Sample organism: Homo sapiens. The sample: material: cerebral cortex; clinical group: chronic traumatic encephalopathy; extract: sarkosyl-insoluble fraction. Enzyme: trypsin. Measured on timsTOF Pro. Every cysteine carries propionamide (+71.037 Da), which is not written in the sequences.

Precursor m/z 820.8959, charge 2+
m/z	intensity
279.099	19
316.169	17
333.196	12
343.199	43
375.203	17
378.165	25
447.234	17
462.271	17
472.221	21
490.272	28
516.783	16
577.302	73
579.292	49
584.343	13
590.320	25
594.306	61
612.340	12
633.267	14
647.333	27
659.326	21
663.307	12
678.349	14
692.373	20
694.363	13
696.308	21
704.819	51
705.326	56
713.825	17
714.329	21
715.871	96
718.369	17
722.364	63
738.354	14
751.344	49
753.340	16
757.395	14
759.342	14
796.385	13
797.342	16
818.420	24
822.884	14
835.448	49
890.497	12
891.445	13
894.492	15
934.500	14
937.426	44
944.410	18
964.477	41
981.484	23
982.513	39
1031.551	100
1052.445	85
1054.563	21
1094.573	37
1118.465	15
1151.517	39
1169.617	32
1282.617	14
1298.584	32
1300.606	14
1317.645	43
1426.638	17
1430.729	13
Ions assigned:
577.302	y5
751.344	y6
937.426	y7
1052.445	y8
1151.517	y9
1298.584	y10
1426.638	y11
713.825	y11 2+
343.199	b3
490.272	b4
704.819	y11-H2O 2+
705.326	y11-NH3 2+
462.271	a4
375.203	int(QFV)
714.329	y11 2+ 13C
Top candidate: TIQFVDWCPT(fo)GFK
Conf.: probable
PTMs: formylation on T10 | Monoisotopic mass: 1639.7705 Da | Intensity explained: 32% | Backbone bonds with an ion: 7 of 12 | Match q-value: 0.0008 | Residues whose order the peaks leave open: T1-I2, P9-K13